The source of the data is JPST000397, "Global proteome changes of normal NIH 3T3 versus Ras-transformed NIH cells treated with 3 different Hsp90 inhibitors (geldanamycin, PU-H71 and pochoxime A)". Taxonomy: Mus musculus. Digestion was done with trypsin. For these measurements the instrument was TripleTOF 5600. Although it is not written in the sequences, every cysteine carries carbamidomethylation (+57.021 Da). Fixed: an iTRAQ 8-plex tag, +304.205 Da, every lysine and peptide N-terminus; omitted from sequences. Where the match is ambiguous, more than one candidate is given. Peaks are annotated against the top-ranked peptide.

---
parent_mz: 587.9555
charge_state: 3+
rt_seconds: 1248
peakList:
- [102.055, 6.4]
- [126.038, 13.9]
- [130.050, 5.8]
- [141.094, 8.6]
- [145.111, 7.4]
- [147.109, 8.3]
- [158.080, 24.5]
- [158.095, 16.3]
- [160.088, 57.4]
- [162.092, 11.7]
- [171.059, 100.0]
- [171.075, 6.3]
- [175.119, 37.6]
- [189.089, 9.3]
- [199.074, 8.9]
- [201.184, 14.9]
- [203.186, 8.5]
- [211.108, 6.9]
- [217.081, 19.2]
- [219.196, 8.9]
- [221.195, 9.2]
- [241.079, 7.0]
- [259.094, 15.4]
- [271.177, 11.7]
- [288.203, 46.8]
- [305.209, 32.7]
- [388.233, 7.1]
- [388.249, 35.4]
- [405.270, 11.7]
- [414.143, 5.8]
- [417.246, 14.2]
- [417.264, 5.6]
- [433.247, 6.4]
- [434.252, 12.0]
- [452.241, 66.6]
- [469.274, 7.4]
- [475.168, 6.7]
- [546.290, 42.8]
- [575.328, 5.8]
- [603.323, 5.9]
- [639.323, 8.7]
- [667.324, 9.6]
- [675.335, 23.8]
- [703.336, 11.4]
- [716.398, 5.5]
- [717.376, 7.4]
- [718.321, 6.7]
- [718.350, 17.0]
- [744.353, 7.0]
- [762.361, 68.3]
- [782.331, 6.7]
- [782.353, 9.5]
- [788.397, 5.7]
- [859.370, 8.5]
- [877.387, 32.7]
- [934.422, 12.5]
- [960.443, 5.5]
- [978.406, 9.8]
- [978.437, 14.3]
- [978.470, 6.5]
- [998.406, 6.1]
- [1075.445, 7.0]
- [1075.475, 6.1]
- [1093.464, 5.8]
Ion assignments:
y1 +R	175.119
y7	703.336
b1 +E	434.252
b4 +PGE	717.376
b5 +A	788.397
y1-NH3	158.095
imm E	102.055
Leading candidate: EPGEAAAEGAAEEAR, 0.70; M[Oxidation]HDLNDALDELR, 0.05
The evidence is split between these peptides.
Observed mass: 1760.845 Da